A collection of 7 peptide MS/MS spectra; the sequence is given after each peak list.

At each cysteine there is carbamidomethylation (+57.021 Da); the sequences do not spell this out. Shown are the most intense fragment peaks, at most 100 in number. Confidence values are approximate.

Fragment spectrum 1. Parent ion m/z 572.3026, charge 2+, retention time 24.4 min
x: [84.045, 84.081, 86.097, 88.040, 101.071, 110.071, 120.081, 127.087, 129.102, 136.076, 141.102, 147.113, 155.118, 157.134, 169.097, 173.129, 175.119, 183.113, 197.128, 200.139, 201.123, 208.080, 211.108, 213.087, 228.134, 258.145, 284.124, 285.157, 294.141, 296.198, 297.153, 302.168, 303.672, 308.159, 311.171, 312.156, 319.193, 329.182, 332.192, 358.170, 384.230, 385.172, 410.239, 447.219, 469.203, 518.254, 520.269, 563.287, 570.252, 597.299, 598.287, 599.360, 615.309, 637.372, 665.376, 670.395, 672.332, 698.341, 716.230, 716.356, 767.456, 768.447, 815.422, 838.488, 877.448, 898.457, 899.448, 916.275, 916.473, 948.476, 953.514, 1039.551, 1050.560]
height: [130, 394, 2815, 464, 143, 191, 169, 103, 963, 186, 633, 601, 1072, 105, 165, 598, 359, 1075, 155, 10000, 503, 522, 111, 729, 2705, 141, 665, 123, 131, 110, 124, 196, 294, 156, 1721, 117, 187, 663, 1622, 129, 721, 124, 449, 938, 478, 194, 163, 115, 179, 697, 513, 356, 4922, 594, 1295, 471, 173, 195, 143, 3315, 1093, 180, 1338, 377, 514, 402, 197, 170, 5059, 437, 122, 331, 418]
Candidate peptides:
#1 NLTVTPADGQK 99%
Elemental formula: C48H82N14O18; Calculated mass: 1142.5932 Da; Share of listed intensity explained: 78%; Backbone bonds with an ion: 8 of 10; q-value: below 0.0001
Peak annotations: [(84.045, "Imm-Q-NH3"), (84.081, "Imm-K-NH3"), (86.097, "Imm-L/I"), (88.040, "Imm-D"), (101.071, "Imm-Q"), (129.102, "y1-H2O"), (141.102, "int(PA-CO)"), (147.113, "y1"), (169.097, "int(PA)"), (173.129, "int(TV-CO)"), (183.113, "int(TV-H2O)"), (200.139, "a2"), (201.123, "int(TV)"), (211.108, "b2-NH3"), (228.134, "b2"), (258.145, "y2-NH3"), (284.124, "int(PAD)"), (302.168, "int(TVT)"), (308.159, "y6^2+"), (311.171, "b3-H2O"), (312.156, "b3-NH3"), (329.182, "b3"), (332.192, "y3"), (385.172, "int(TPAD)"), (410.239, "b4-H2O"), (447.219, "y4"), (469.203, "int(PADGQ)"), (518.254, "y5"), (597.299, "y6-H2O"), (598.287, "y6-NH3"), (615.309, "y6"), (698.341, "y7-H2O"), (716.356, "y7"), (815.422, "y8"), (898.457, "y9-H2O"), (899.448, "y9-NH3"), (916.473, "y9")]

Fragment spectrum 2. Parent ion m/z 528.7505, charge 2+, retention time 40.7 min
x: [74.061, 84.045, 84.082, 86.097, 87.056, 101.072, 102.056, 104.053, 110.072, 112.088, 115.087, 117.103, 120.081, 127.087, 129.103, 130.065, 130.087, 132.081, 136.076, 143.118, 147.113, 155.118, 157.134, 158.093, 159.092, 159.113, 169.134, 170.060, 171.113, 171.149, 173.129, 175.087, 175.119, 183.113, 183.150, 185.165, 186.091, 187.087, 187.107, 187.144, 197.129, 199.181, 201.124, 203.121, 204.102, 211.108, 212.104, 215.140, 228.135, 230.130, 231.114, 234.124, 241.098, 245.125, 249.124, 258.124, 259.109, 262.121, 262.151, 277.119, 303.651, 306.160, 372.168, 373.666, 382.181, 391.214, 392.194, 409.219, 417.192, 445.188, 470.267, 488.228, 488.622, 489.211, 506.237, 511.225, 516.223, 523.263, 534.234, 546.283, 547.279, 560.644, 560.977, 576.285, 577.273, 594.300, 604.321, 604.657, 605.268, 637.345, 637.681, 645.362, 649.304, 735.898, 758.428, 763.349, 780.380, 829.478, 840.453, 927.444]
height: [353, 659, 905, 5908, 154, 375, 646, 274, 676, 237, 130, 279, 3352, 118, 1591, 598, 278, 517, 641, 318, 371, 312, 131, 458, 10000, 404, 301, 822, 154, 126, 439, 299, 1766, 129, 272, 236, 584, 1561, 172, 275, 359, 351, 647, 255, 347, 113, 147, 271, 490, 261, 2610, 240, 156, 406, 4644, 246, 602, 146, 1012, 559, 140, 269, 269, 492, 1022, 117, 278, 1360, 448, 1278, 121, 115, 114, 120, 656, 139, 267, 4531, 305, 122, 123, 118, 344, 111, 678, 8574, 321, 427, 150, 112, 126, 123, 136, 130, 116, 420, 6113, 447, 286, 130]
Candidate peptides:
#1 EFWANFSR 99%
Elemental formula: C50H65N13O13; Calculated mass: 1055.4825 Da; Share of listed intensity explained: 63%; Backbone bonds with an ion: 7 of 7; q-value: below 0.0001
Peak annotations: [(84.045, "Imm-E-H2O"), (87.056, "Imm-N"), (102.056, "a1"), (112.088, "Imm-R-NH3"), (120.081, "Imm-F"), (158.093, "y1-NH3"), (159.092, "Imm-W"), (175.119, "y1"), (230.130, "int(WA-CO)"), (234.124, "int(NF-CO)"), (245.125, "y2-NH3"), (249.124, "a2"), (258.124, "int(WA)"), (259.109, "b2-H2O"), (262.121, "int(NF)"), (262.151, "y2"), (277.119, "b2"), (372.168, "int(WAN)"), (382.181, "y6-NH3^2+"), (391.214, "y3-H2O"), (392.194, "y3-NH3"), (409.219, "y3"), (445.188, "b3-H2O"), (506.237, "y4-NH3"), (516.223, "b4-H2O"), (523.263, "y4"), (534.234, "b4"), (576.285, "y5-H2O"), (577.273, "y5-NH3"), (594.300, "y5"), (763.349, "y6-NH3"), (780.380, "y6"), (927.444, "y7")]

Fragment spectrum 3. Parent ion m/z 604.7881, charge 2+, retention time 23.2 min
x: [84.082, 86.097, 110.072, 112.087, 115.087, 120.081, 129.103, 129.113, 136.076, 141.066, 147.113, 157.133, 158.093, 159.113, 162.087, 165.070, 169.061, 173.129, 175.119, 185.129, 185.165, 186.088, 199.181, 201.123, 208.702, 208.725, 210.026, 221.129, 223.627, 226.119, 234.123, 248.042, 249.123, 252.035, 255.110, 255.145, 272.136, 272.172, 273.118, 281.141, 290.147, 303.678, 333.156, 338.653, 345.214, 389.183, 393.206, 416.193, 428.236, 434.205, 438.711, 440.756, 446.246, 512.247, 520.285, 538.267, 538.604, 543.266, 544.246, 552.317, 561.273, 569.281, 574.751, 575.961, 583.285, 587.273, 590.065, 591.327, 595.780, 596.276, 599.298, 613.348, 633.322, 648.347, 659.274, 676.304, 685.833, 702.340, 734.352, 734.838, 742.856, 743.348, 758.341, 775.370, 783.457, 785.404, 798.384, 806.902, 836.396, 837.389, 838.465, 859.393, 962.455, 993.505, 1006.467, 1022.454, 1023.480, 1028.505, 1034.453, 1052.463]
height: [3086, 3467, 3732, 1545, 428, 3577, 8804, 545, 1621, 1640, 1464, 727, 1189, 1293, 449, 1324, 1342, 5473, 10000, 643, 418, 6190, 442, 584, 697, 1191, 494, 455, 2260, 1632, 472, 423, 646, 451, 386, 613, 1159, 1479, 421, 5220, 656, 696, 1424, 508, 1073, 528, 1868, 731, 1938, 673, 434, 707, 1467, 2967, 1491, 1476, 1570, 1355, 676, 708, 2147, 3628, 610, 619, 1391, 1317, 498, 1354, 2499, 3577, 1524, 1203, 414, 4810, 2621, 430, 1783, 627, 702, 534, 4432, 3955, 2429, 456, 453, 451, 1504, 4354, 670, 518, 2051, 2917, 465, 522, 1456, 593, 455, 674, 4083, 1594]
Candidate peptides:
#1 ANFTVDDRDR 99%
Elemental formula: C49H77N17O19; Calculated mass: 1207.5582 Da; Share of listed intensity explained: 37%; Backbone bonds with an ion: 8 of 9; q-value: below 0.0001
Peak annotations: [(112.087, "Imm-R-NH3"), (120.081, "Imm-F"), (129.113, "Imm-R"), (158.093, "a2"), (169.061, "b2-NH3"), (175.119, "y1"), (186.088, "b2"), (272.136, "y2-H2O"), (273.118, "y2-NH3"), (290.147, "y2"), (333.156, "b3"), (338.653, "y5^2+"), (416.193, "b4-H2O"), (428.236, "y3-H2O"), (434.205, "b4"), (438.711, "y7^2+"), (446.246, "y3"), (512.247, "y8^2+"), (543.266, "y4-H2O"), (544.246, "y4-NH3"), (561.273, "y4"), (595.780, "p-H2O^2+"), (596.276, "p-NH3^2+"), (659.274, "y5-NH3"), (676.304, "y5"), (758.341, "y6-NH3"), (775.370, "y6"), (859.393, "y7-NH3"), (1006.467, "y8-NH3"), (1023.480, "y8"), (1034.453, "b9")]

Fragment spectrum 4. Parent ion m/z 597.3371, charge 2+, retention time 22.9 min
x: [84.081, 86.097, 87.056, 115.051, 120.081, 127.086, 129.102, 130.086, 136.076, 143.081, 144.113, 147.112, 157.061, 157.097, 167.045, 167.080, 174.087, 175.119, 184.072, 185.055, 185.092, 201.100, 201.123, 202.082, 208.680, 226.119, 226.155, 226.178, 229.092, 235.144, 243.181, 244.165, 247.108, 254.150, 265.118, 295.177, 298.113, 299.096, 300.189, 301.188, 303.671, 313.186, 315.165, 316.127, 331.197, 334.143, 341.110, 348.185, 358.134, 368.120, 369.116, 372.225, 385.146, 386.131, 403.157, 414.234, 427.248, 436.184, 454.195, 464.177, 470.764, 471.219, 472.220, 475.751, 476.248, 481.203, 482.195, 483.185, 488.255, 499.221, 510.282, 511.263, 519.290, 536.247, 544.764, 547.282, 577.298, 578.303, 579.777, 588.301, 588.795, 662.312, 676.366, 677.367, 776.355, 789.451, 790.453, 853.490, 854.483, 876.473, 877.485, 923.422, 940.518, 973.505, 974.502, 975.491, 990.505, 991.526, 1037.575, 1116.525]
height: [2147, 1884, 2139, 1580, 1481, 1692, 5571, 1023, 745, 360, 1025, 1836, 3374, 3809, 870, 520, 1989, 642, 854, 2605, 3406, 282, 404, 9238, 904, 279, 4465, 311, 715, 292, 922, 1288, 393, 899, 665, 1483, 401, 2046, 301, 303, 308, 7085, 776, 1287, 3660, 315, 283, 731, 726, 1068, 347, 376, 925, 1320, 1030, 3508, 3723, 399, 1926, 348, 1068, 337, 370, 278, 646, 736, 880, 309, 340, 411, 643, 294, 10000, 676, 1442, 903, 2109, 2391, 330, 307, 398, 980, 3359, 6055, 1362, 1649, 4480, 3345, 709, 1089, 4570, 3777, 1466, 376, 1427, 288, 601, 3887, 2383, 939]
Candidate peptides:
#1 GVPSPVREPQK 85%
#2 GVPSPVREQPK 10%
Elemental formula: C52H88N16O16; Calculated mass: 1192.6564 Da; Share of listed intensity explained: 26%; Backbone bonds with an ion: 5 of 10; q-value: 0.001
Peak annotations, assuming the first: [(84.081, "Imm-K-NH3"), (129.102, "a2"), (130.086, "y1-NH3"), (147.112, "y1"), (157.097, "b2"), (226.155, "a3"), (254.150, "b3"), (372.225, "y3"), (427.248, "y7^2+"), (470.764, "y8^2+"), (510.282, "y9-H2O^2+"), (511.263, "int(REPQ)"), (519.290, "y9^2+"), (853.490, "y7"), (940.518, "y8"), (1037.575, "y9")]

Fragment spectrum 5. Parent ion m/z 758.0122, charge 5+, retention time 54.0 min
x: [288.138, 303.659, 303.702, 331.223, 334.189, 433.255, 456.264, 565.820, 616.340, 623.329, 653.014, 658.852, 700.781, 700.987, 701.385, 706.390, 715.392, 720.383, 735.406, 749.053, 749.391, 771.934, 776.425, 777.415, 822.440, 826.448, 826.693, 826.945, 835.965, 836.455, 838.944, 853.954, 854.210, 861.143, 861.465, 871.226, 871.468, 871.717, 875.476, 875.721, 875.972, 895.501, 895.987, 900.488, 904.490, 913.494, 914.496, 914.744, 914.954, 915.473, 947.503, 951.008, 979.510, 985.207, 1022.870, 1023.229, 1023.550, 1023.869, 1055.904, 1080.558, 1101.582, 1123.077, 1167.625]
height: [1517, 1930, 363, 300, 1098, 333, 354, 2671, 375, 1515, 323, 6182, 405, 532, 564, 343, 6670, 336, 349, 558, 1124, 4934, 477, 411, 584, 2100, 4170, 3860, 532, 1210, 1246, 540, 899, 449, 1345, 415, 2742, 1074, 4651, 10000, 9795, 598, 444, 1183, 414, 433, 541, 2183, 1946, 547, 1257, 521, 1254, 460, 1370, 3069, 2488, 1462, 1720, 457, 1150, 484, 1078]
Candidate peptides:
#1 MGVPVHVNIEEIRKPETDAQLIADSITQQLERR 90%
Elemental formula: C162H273N49O53S; Calculated mass: 3784.9894 Da; Share of listed intensity explained: 39%; Backbone bonds with an ion: 15 of 32; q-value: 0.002
Peak annotations: [(288.138, "b3"), (331.223, "y2"), (334.189, "int(PVH)"), (433.255, "int(VPVH)"), (565.820, "y9^2+"), (623.329, "y10^2+"), (658.852, "y11^2+"), (706.390, "y12-H2O^2+"), (715.392, "y12^2+"), (720.383, "b7"), (771.934, "y13^2+"), (826.945, "y14-H2O^2+"), (835.965, "y14^2+"), (861.143, "y22^3+"), (871.468, "y15^2+"), (913.494, "y7-NH3"), (947.503, "b9"), (979.510, "y17^2+"), (1022.870, "y26^3+"), (1055.904, "y27^3+"), (1101.582, "y28^3+")]

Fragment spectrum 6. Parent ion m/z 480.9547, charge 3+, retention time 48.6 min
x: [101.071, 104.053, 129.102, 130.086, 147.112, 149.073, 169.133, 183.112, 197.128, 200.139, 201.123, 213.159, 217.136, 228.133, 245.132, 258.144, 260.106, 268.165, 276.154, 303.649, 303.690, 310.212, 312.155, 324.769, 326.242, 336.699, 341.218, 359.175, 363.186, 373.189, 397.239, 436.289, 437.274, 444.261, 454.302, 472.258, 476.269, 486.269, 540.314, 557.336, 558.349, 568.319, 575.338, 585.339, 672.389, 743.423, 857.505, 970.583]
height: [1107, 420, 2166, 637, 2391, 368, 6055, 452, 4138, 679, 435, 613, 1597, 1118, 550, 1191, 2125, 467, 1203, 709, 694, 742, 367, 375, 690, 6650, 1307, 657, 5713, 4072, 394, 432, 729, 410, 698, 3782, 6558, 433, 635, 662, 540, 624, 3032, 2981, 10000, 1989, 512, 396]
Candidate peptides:
#1 LMQVLLAPVISEK 99%
Elemental formula: C66H117N15O18S; Calculated mass: 1439.8422 Da; Share of listed intensity explained: 91%; Backbone bonds with an ion: 11 of 12; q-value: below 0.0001
Peak annotations: [(101.071, "Imm-Q"), (104.053, "Imm-M"), (129.102, "y1-H2O"), (130.086, "y1-NH3"), (147.112, "y1"), (169.133, "int(PV-CO)"), (183.112, "int(IS-H2O)"), (197.128, "int(PV)"), (200.139, "int(QV-CO)"), (201.123, "int(IS)"), (213.159, "int(VL)"), (217.136, "a2"), (228.133, "int(QV)"), (245.132, "b2"), (258.144, "y2-H2O"), (260.106, "int(MQ)"), (268.165, "int(APV)"), (276.154, "y2"), (310.212, "int(PVI)"), (326.242, "int(VLL)"), (336.699, "y6^2+"), (341.218, "int(QVL)"), (359.175, "int(MQV)"), (363.186, "y3"), (373.189, "b3"), (444.261, "a4"), (454.302, "int(QVLL)"), (472.258, "b4"), (476.269, "y4"), (568.319, "b5-NH3"), (575.338, "y5"), (585.339, "b5"), (672.389, "y6"), (743.423, "y7")]

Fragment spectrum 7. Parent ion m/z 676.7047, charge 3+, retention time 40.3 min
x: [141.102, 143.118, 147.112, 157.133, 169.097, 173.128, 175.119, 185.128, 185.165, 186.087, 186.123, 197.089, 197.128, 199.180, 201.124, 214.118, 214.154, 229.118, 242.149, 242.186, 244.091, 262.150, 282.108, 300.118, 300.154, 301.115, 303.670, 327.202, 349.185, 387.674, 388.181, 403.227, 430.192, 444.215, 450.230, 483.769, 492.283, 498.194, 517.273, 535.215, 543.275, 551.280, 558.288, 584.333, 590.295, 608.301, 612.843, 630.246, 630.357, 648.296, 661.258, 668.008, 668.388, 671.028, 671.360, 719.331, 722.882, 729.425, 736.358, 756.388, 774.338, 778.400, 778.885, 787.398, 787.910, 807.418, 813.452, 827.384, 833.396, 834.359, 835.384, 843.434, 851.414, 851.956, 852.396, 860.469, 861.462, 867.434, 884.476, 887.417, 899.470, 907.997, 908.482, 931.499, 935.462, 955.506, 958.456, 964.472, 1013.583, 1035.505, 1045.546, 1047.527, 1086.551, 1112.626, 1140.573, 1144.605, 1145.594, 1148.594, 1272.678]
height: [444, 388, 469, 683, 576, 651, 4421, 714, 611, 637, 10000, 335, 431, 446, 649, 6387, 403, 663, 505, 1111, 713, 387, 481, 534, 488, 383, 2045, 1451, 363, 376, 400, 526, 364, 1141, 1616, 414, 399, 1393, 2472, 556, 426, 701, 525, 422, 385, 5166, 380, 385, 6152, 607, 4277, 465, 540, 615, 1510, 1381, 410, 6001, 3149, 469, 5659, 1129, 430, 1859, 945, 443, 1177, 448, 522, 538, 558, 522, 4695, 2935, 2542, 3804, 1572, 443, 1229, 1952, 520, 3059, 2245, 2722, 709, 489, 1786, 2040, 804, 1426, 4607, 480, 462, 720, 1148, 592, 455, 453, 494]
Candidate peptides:
#1 NVLKEGDKVNAMVINIDR 99%
Elemental formula: C86H150N26O28S; Calculated mass: 2027.0834 Da; Share of listed intensity explained: 48%; Backbone bonds with an ion: 14 of 17; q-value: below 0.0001
Peak annotations: [(175.119, "y1"), (186.087, "int(NA)"), (186.123, "a2"), (197.089, "b2-NH3"), (201.124, "int(ID-CO)"), (214.118, "b2"), (229.118, "int(ID)"), (242.186, "int(LK)"), (327.202, "b3"), (403.227, "y3"), (430.192, "int(KEGD)"), (483.769, "b9-NH3^2+"), (492.283, "b9^2+"), (517.273, "y4"), (584.333, "b5"), (630.357, "y5"), (671.028, "p-NH3^3+"), (722.882, "y13^2+"), (729.425, "y6"), (756.388, "b7"), (778.400, "y14-H2O^2+"), (778.885, "y14-NH3^2+"), (787.398, "y14^2+"), (813.452, "b15^2+"), (843.434, "y7-NH3"), (860.469, "y7"), (861.462, "b16-NH3^2+"), (884.476, "b8"), (899.470, "y16-NH3^2+"), (907.997, "y16^2+"), (931.499, "y8"), (1045.546, "y9"), (1144.605, "y10")]

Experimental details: The sample comes from Burkholderia sp. H5.7(2011). Experimental condition: strain: SRS-46; genome: SAMN08567954; material: cells; treatment: uranyl nitrate; dose: 1000 µM uranium; time: 1 day; medium: 4 M medium with 0.04% yeast extract. Proteins were subjected to digestion with trypsin. Note that the instrument was Q Exactive.